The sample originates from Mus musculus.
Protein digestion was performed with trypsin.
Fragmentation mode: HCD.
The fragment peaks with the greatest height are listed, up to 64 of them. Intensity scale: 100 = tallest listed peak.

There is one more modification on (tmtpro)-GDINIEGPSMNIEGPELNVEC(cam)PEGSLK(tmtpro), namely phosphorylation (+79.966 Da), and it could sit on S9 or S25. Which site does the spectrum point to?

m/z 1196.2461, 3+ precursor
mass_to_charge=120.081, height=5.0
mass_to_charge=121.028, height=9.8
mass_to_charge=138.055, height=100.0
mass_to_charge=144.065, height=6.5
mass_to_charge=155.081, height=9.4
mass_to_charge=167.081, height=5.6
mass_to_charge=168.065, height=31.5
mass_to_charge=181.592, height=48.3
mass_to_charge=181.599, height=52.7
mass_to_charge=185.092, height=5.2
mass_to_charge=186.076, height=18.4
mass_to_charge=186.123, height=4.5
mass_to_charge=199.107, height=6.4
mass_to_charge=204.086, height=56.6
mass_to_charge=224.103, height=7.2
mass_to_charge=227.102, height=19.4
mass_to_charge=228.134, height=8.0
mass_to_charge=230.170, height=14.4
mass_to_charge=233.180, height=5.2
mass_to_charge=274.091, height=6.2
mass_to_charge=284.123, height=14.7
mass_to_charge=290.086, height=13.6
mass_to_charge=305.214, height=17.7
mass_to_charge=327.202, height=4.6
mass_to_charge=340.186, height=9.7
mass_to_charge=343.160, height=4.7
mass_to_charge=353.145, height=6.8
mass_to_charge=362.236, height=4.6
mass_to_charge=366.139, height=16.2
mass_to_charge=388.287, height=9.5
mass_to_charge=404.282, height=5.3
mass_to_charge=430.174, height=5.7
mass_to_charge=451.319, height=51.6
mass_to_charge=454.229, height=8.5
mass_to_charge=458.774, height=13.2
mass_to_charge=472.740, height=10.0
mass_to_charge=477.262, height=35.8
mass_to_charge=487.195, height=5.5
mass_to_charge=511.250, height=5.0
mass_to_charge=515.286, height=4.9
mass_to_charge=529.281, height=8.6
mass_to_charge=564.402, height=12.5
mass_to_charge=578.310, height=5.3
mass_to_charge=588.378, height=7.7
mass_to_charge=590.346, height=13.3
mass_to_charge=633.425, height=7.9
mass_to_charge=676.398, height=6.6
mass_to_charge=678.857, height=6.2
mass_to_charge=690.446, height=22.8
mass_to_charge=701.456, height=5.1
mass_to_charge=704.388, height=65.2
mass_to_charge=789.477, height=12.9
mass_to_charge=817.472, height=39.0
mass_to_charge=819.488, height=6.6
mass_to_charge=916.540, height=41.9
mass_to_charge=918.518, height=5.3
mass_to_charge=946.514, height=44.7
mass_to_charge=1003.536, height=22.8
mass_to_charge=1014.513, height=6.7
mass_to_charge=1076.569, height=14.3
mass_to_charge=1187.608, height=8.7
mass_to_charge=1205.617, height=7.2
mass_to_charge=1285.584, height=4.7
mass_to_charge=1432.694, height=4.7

It is S25, and not S9, that fits y6 at 1014.513 and b11 at 1432.694. The site of modification is S25; the peptide is (tmtpro)-GDINIEGPSMNIEGPELNVEC(cam)PEGS(ph)LK(tmtpro).

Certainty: 99%
Peak labels: 704.39: b4, 451.32: y1, 946.51: b6, 916.54: y6-H3PO4, 817.47: b5, 477.26: b2, 690.45: y4-H3PO4, 1003.54: b7, 227.10: int PE, 305.21: tag ion, 284.12: int EGP, 1076.57: y7-H3PO4, 590.35: b3, 458.77: y6-H3PO4^2+, 789.48: a5, 564.40: y2, 340.19: int PEL, 155.08: int GP, 454.23: int PELN, 228.13: int IN, 633.43: y3-H3PO4, 1205.62: y8-H3PO4, 1014.51: y6, 676.40: a4, 819.49: y5-H3PO4, 199.11: int PE-CO, 430.17: int PSMN, 167.08: int PS-H2O, 918.52: a6, 185.09: int PS, 343.16: int DIN, 1285.58: y8-H2O, 1432.69: b11, 362.24: b1, 327.20: int LNV